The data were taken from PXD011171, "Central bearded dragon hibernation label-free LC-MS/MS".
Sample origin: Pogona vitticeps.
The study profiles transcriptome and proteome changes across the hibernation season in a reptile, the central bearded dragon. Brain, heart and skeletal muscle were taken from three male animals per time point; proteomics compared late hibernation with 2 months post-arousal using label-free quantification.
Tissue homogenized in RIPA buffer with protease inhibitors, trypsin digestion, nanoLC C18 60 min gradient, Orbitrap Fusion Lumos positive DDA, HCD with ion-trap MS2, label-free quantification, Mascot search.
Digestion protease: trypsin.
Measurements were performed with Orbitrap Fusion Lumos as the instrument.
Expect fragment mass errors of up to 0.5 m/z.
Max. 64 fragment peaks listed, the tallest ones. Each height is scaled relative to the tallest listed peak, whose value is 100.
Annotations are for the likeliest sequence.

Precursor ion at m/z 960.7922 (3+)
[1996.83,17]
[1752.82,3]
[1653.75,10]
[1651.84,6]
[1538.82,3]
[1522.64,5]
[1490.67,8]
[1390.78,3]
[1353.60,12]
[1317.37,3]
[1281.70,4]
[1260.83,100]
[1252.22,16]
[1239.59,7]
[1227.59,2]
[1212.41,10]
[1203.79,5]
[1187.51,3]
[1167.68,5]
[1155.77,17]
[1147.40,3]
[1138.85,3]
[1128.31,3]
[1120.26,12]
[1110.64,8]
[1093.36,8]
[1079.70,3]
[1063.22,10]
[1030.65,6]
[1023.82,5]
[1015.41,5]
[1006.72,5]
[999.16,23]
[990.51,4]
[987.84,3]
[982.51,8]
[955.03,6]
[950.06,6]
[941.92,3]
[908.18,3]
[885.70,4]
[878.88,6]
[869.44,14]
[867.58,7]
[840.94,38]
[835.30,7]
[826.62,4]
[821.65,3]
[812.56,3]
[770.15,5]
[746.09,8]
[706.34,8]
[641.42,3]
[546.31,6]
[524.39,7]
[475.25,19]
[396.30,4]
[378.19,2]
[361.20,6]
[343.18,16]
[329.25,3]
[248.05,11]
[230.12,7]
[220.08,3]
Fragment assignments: y3 +C[+57.0215]AK at 378.19, y4 +P at 475.25, y5 +A at 546.31, y6 +C[+57.0215] at 706.34, y7 +Y at 869.44, y8 +I at 982.51, y10 +EQ at 1239.59, y11 +N at 1353.60, y12 +H at 1490.67, y12 2+ at 746.09, y13 +Y at 1653.75, y14 +V at 1752.82, y16 +PF at 1996.83, y16 2+ at 999.16, y17 2+ +K at 1063.22, y18 2+ +N at 1120.26, y19 2+ +A at 1155.77, y20 2+ +L at 1212.41, y21 2+ +P at 1260.83, y21 3+ at 840.94, y22 2+ +I at 1317.37, b2 +C[+57.0215]S at 248.05, b11 at 1227.59, b12 +Y at 1390.78, b14 2+ +HN at 821.65, b16 2+ +EQ at 950.06, b17 2+ +I at 1006.72, b21 2+ at 1252.22, b2-H2O at 230.12, b3-H2O at 343.18, b14-H2O 2+ at 812.56, a2 at 220.08
Putative peptide: C[+57.0215]SIPLANKPFVYHNEQIYC[+57.0215]APC[+57.0215]AK (near certain, 99%)
Modifications: carbamidomethylation on C1, carbamidomethylation on C19 and carbamidomethylation on C22; Chemical formula: C128H194N34O36S3; Intensity explained: 74%; Backbone bonds with an ion: 18 of 23; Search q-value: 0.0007; From protein: Four and a half LIM domains protein 1 (FHL1, A0A6J0V5X6); Protein positions: 272-295